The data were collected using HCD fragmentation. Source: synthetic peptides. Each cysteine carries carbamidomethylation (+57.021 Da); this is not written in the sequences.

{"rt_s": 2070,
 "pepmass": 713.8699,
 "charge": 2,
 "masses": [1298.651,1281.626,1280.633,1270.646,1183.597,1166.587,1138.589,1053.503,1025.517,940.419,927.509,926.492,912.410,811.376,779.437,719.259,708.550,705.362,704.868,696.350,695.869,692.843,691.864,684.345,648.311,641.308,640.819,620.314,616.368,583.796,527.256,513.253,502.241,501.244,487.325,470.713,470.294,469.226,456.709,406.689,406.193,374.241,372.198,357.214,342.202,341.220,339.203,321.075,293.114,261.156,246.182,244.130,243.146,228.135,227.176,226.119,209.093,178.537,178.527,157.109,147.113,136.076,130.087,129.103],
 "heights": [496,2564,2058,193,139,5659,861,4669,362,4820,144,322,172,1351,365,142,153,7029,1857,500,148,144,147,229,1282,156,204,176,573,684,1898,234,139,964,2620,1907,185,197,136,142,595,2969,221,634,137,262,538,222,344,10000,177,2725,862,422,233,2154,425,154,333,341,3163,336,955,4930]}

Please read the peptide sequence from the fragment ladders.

The neutral mass calculated from the precursor m/z 713.8699 and charge 2+ is 1425.725 Da.

The y series is read from the C-terminus and starts from water plus a proton (19.018):
y1 147.113: +128.095 = K
y2 261.156: +114.043 = N
y3 374.241: +113.085 = L/I
y4 487.325: +113.084 = L/I
y5 616.368: +129.043 = E
y6 779.437: +163.069 = Y
y7 926.492: +147.055 = F
y9 1183.597: +257.105 = possibly A + W, or E + Q
y10 1270.646: +87.049 = S
Interval from the last y ion to the full peptide (MH+): 156.09 = R

Stepping through the b ions from the N-terminus, beginning from a proton (1.007):
b? 372.198: +371.191 = a stretch that the mass alone does not identify
b? 501.244: +129.046 = E
b? 648.311: +147.067 = F
b? 811.376: +163.065 = Y
b? 940.419: +129.043 = E
b? 1053.503: +113.084 = L/I
b? 1166.587: +113.084 = L/I
b? 1280.633: +114.046 = N
Last b ion to MH+ minus water: 128.09 = K

The complement of y 1183.597 lies 128.06 from b 372.198: Q

Result: RSQEFYELLNK, 1425.725 Da (calculated). The steps do not tell L from I, so the letters chosen there are not shown by the ladders.

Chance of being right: 99%
Matched peaks: 147.11 is y1; 261.16 is y2; 374.24 is y3; 487.33 is y4; 616.37 is y5; 779.44 is y6; 926.49 is y7; 1183.60 is y9; 1270.65 is y10; 372.20 is b3; 501.24 is b4; 648.31 is b5; 811.38 is b6; 406.19 is b6++; 940.42 is b7; 470.71 is b7++; 1053.50 is b8; 527.26 is b8++; 1166.59 is b9; 583.80 is b9++; 1280.63 is b10; 640.82 is b10++; 129.10 is y1-H2O; 130.09 is y1-NH3; 243.15 is y2-H2O; 244.13 is y2-NH3; 357.21 is y3-NH3; 470.29 is y4-NH3; 620.31 is a5; 1138.59 is a9; 704.87 is p-H2O++; 705.36 is p-NH3++; 227.18 is int. LL; 228.14 is int. LN; 293.11 is int. YE; 341.22 is int. LLN; 136.08 is Imm-Y; 1281.63 is b10 13C